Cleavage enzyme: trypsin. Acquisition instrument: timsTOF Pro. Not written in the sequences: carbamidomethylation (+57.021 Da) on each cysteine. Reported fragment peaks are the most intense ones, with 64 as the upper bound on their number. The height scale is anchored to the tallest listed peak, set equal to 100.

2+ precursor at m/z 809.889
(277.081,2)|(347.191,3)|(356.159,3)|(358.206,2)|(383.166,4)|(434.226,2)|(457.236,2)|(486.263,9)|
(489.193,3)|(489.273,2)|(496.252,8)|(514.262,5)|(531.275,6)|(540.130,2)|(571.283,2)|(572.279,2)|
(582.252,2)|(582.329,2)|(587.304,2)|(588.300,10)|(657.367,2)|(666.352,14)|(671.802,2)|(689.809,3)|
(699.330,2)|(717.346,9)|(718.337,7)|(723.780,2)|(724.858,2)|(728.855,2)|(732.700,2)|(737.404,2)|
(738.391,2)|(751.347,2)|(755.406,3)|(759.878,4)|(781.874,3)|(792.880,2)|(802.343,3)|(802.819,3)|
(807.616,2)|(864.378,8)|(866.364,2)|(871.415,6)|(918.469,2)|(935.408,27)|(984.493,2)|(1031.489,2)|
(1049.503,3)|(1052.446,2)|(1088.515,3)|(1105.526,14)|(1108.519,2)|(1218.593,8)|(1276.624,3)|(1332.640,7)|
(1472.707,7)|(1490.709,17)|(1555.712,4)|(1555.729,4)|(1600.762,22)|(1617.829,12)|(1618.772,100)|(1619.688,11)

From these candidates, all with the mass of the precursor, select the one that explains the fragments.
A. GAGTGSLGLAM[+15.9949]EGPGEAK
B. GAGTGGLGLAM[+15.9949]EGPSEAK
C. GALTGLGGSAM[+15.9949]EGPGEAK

B, that is, GAGTGGLGLAM[+15.9949]EGPSEAK.

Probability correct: 0.99
Peak annotations: 347.191 is y(3), 434.226 is y(4), 531.275 is y(5), 588.300 is y(6), 717.346 is y(7), 864.378 is y(8), 935.408 is y(9), 1105.526 is y(11), 1218.593 is y(12), 1332.640 is y(14), 1490.709 is y(16), 514.262 is b(7), 571.283 is b(8), 755.406 is b(10), 1031.489 is b(12), 1088.515 is b(13), 699.330 is y(7)-H2O, 871.415 is y(9)-CH4SO, 984.493 is y(10)-CH4SO, 1472.707 is y(16)-H2O, 383.166 is b(6)-H2O, 496.252 is b(7)-H2O, 666.352 is b(9)-H2O, 737.404 is b(10)-H2O, 1618.772 is p